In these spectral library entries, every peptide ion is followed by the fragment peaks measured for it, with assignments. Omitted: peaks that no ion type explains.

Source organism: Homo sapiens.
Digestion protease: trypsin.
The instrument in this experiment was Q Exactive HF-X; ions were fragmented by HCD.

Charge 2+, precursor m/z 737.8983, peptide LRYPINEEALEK
102.055 40 Imm-E
129.102 100 y1-H2O
130.086 45 y1-NH3
136.076 32 Imm-Y
147.113 86 y1
253.165 18 b2-NH3
258.141 42 y2-H2O
270.192 14 b2
276.155 44 y2
389.241 14 y3
433.257 10 b3
443.743 11 b7++
460.278 14 y4
508.266 25 b8++
543.782 20 b9++
728.891 14 precursor-H2O++
886.481 13 b7
1015.521 21 b8
1042.543 11 y9
1086.565 47 b9
1171.652 20 a10
1199.644 28 b10
1328.678 32 b11
ID confidence: 0.99